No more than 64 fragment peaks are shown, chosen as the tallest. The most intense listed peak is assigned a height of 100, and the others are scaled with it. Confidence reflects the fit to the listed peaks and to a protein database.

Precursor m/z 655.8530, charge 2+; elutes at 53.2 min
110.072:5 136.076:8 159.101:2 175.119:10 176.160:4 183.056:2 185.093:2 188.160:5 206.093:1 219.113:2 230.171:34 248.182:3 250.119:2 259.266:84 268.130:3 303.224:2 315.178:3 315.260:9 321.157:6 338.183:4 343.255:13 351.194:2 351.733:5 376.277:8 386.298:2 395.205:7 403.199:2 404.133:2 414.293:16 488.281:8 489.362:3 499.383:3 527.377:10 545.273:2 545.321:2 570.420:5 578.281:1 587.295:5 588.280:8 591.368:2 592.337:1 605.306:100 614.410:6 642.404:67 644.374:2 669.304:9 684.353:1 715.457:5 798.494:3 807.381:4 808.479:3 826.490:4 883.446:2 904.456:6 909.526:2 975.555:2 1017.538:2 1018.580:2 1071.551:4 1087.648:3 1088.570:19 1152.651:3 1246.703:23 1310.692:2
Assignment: [TMT6plex]-LALDPSM[Oxidation]YR
Match confidence: confident, 99%
Molecular formula: C55[13C]4H96N13[15N]O17S | Calculated monoisotopic mass: 1309.6903 Da | Bond coverage: 7 of 8 | Species: Bacillus subtilis
Annotation: 175.12 = y1; 338.18 = y2; 669.30 = y5; 343.26 = b1; 414.29 = b2; 527.38 = b3; 642.40 = b4; 826.49 = b6; 321.16 = y2-NH3; 605.31 = y5-CH4SO; 904.46 = y8-CH4SO; 808.48 = b6-H2O; 909.53 = b7-CH4SO; 315.26 = a1; 386.30 = a2; 499.38 = a3; 614.41 = a4; 798.49 = a6; 136.08 = Y immonium; 230.17 = intact tag

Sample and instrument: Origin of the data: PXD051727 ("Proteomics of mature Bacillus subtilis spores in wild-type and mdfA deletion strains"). Organism(s): Bacillus subtilis PY79. The sample: strain: PY79; material: mature spores; extract: high pH reversed-phase peptide fraction; fraction: 4. Protease used: trypsin. Measured on Orbitrap Fusion.